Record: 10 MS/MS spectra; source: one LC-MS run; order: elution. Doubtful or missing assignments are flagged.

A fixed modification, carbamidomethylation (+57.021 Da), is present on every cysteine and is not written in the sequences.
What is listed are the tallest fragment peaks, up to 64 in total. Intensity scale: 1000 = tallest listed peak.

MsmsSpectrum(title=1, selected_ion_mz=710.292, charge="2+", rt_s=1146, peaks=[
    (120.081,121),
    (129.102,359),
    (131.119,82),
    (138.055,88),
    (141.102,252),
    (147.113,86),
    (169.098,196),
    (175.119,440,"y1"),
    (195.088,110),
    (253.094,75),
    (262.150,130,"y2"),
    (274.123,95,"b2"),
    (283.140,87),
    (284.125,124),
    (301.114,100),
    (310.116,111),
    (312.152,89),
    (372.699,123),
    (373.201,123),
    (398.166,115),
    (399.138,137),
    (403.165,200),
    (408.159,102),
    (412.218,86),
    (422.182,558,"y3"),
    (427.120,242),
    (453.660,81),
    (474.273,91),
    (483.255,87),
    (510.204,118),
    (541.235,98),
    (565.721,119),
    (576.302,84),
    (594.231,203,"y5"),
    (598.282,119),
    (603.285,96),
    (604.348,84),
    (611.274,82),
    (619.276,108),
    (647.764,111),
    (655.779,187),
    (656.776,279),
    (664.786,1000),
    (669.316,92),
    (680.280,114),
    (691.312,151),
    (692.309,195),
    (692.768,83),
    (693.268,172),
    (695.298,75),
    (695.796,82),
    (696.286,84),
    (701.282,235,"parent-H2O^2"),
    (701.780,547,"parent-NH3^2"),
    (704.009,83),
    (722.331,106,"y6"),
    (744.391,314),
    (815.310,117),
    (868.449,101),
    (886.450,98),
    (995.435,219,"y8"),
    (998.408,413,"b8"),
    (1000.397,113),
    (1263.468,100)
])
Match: LCELCKGDCSR, carrying a sodium ion in place of a proton (+21.982 Da) at an undetermined site
Probability: 90%
Neutral mass: 1418.569 Da

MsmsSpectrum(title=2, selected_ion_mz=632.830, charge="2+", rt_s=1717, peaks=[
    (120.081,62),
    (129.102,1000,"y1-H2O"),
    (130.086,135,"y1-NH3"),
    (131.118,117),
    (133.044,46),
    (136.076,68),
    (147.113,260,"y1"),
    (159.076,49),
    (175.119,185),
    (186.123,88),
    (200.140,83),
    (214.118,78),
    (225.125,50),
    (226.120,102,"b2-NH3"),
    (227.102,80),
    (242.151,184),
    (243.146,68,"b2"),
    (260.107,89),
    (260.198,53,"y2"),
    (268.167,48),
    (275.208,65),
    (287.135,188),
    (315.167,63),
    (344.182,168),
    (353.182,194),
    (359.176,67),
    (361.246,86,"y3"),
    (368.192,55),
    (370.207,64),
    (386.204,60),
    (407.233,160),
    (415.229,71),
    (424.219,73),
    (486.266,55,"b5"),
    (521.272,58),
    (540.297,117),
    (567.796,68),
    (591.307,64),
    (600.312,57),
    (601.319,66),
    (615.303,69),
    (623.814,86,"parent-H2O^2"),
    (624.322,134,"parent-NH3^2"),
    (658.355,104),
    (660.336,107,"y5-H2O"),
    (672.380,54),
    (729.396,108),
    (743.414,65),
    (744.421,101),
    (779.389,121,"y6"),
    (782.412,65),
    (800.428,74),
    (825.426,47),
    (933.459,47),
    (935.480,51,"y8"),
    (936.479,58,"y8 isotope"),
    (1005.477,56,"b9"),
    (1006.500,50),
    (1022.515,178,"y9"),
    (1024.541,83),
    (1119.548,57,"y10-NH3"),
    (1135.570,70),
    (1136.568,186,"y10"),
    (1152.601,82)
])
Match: KNSGVTW(+15.99)DTLK
Probability: 70%
Alternatives: none of these (30%)
Neutral mass: 1263.645 Da

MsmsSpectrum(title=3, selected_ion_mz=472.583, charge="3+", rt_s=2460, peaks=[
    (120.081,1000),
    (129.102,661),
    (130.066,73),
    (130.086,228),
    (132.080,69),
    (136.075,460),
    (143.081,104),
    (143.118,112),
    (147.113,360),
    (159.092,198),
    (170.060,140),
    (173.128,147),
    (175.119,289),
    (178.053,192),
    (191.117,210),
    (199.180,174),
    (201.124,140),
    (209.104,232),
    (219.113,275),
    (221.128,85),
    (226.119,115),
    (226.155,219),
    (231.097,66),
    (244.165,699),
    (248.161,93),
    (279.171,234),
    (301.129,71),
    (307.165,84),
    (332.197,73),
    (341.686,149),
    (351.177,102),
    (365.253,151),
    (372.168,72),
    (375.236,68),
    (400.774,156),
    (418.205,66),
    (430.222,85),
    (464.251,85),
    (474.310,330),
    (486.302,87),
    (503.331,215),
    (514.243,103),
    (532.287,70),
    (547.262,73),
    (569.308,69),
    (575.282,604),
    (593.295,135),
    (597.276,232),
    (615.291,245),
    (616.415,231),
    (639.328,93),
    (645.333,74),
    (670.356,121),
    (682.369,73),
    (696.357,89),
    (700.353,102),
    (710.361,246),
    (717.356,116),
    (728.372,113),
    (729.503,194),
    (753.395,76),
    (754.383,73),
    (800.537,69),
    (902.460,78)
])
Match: none found
Neutral mass: 1414.727 Da

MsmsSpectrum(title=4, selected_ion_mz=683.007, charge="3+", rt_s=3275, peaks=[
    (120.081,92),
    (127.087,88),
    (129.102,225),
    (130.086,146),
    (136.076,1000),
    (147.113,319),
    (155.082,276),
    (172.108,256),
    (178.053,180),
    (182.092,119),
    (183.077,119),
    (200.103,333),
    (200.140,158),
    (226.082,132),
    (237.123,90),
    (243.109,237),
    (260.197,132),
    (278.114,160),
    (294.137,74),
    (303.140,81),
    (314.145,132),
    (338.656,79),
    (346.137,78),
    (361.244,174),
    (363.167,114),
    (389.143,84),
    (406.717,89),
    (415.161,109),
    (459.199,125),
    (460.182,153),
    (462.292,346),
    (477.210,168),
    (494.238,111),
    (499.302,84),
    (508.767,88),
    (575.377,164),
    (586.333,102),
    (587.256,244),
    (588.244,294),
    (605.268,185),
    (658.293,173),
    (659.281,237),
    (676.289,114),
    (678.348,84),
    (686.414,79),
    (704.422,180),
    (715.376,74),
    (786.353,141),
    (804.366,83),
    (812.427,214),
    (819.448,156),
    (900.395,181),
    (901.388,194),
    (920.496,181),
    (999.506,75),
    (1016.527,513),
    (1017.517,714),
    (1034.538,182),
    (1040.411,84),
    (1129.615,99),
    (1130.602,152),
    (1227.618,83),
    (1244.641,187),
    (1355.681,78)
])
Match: no peptide assigned
Neutral mass: 2045.999 Da

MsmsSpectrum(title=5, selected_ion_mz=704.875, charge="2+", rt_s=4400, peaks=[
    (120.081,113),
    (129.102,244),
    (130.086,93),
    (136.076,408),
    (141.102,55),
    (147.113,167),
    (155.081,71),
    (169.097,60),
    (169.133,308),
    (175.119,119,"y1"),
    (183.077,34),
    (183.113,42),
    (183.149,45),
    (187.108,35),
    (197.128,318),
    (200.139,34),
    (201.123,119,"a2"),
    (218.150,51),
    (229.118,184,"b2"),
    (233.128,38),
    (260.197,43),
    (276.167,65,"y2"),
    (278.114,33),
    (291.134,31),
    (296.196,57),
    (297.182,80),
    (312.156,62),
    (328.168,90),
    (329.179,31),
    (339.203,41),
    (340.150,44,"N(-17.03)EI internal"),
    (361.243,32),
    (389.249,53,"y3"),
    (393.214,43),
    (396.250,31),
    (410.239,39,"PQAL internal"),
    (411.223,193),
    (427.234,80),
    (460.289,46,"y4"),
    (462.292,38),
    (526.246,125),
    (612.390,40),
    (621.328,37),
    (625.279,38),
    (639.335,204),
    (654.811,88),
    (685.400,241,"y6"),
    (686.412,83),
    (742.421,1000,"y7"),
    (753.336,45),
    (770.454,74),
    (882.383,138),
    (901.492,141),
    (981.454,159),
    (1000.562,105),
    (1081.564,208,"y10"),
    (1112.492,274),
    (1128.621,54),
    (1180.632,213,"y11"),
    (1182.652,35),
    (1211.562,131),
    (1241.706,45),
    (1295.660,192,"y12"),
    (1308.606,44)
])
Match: IDVN(-17.03)EIGPQALTR
Probability: 70%
Alternatives: none of these (30%)
Neutral mass: 1407.735 Da

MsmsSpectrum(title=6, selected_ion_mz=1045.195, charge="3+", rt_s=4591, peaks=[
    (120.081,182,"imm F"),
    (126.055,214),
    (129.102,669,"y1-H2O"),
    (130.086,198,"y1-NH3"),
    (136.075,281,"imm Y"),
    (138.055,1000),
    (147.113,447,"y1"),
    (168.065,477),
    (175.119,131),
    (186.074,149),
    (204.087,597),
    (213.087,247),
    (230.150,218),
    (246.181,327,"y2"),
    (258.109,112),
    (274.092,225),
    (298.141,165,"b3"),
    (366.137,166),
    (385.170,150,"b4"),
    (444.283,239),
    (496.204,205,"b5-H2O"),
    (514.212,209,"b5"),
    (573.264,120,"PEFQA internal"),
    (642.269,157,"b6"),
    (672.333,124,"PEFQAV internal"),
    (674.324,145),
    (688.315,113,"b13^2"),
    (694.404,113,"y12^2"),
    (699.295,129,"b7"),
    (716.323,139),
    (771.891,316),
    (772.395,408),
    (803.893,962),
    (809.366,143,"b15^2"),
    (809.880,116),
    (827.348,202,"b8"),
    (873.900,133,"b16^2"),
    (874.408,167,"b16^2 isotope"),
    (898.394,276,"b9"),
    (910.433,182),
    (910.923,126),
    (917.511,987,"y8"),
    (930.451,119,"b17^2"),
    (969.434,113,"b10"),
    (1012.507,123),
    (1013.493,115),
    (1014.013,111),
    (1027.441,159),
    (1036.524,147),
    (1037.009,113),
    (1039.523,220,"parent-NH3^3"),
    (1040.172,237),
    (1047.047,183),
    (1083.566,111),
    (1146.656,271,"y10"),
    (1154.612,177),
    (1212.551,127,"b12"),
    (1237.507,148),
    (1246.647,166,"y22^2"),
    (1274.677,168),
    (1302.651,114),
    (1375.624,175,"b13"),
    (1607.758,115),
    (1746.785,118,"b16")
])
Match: (+26.02)-VGDSEQGQAAKDYIEELQTKPEFQAVVK
Probability: 85%
Alternatives: none of these (15%)
Calculated monoisotopic mass: 3132.5615 Da
Neutral mass: 3132.563 Da
Residues the ladder does not order: V1-D3, K11-D12, I14-E15, T19-K20, P21-V26

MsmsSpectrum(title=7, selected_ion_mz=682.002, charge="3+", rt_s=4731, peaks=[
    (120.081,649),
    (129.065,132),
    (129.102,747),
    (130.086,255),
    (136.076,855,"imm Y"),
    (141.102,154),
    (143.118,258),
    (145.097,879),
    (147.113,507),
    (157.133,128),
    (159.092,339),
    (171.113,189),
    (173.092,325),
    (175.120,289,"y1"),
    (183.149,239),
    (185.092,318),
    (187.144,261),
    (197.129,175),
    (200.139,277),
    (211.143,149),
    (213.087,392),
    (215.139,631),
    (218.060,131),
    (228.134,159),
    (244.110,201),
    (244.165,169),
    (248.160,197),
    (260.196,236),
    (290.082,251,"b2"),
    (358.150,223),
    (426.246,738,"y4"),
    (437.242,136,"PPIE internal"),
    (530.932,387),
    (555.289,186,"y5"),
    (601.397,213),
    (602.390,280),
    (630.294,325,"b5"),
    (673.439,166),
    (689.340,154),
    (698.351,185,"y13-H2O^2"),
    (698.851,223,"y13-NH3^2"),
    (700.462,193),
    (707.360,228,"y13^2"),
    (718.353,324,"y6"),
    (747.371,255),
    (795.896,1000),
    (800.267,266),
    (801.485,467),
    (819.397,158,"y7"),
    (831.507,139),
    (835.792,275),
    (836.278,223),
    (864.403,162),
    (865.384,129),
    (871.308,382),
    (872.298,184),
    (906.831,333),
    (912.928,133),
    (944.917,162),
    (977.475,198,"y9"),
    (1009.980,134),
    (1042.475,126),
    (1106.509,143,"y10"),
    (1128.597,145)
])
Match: CQ(+0.98)LNLPPIEGTTYEPPGR picked at isotope +1
Probability: 75%
Alternatives: CQLN(+0.98)LPPIEGTTYEPPGR picked at isotope +1 (5%); none of these (20%)
Neutral mass: 2042.984 Da (M+1 peak)

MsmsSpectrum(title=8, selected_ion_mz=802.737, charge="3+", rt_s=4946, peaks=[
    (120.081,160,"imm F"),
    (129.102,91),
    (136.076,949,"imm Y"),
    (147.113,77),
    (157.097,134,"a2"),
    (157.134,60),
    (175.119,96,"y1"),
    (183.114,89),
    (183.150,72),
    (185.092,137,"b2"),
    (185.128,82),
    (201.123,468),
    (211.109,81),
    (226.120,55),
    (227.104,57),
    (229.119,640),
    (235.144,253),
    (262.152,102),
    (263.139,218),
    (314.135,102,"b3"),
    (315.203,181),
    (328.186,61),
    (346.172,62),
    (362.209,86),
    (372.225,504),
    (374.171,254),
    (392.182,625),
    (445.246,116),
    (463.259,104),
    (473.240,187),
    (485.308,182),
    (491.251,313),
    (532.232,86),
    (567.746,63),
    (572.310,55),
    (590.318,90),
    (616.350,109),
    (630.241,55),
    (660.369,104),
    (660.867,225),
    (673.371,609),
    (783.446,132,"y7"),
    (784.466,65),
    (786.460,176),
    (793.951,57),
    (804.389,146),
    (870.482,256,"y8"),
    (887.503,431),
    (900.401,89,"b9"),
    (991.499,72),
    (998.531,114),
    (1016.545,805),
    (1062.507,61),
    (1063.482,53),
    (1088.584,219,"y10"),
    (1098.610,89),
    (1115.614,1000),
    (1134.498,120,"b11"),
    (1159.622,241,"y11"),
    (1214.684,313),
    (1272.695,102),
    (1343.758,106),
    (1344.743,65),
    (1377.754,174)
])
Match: SPQ(+0.98)AGSEELYALAAFSGTHTIVR
Probability: 90%
Calculated monoisotopic mass: 2405.1863 Da
Neutral mass: 2405.189 Da
Residues the ladder does not order: S1-P2, A4-L9, Y10-A11, A14-F15, G17-V22

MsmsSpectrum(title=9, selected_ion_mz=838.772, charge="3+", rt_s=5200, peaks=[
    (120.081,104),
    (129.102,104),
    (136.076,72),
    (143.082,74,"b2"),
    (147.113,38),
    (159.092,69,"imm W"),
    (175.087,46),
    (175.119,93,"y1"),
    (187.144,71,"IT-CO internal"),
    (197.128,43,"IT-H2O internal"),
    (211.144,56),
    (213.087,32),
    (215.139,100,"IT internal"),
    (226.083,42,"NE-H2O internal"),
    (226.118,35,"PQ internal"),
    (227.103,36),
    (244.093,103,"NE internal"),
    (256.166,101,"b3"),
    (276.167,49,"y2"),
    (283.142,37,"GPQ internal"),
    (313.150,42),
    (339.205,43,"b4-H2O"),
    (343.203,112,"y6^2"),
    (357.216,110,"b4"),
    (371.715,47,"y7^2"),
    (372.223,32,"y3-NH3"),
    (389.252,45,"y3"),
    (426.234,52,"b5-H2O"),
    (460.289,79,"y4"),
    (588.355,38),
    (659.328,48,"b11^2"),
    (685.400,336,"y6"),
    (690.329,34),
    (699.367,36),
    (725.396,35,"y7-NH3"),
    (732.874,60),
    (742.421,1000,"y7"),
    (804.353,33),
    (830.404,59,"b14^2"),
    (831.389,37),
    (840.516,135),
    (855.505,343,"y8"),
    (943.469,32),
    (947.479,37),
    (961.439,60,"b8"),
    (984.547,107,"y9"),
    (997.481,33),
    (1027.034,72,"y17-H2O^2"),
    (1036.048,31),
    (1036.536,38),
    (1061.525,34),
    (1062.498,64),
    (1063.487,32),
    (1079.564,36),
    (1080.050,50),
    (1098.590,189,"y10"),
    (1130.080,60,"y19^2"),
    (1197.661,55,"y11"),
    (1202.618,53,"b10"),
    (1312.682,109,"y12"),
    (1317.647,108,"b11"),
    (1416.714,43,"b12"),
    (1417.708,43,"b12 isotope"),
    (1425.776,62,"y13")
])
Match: AAITSWW(+15.99)EKIDVNEIGPQALTR
Probability: 35%
Alternatives: AAITSW(+15.99)WEKIDVNEIGPQALTR (35%); none of these (30%)
Neutral mass: 2513.294 Da

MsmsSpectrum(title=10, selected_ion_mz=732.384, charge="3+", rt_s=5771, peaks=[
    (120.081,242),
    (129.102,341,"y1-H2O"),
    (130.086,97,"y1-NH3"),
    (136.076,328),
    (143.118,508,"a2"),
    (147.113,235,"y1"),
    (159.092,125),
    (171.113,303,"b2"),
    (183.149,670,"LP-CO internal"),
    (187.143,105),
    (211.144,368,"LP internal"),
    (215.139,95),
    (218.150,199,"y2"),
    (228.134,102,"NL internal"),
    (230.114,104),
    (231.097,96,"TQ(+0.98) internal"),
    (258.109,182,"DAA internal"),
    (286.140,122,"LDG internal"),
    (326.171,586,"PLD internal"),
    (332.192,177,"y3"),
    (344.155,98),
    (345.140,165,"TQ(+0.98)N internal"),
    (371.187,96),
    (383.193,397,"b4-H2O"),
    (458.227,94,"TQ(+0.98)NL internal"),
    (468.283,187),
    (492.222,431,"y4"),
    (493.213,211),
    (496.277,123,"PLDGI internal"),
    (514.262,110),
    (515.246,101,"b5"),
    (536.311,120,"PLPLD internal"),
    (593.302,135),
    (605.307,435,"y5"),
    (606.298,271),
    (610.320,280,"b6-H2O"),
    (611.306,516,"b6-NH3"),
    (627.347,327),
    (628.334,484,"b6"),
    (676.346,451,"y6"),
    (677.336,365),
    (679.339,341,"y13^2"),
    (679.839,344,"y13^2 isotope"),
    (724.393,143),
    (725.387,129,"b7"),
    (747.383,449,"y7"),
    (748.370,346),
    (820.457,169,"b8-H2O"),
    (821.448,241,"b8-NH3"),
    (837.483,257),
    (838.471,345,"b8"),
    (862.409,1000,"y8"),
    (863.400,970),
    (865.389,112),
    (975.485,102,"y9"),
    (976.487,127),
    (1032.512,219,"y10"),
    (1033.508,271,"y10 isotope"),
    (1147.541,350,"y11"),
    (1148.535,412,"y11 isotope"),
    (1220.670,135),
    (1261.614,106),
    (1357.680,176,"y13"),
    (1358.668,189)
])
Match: AVTQ(+0.98)NLPLPLDGIDAALCNAK
Probability: 75%
Alternatives: AVTQN(+0.98)LPLPLDGIDAALCNAK (15%)
Neutral mass: 2194.130 Da

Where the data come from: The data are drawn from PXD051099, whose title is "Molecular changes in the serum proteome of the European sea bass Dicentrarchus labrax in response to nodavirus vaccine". The material is from Dicentrarchus labrax. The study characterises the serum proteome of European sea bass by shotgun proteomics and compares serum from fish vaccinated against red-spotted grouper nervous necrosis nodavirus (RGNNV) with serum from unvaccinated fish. Recorded for this sample: material: blood serum. The proteins were cleaved with trypsin. The data come from Orbitrap Exploris 480.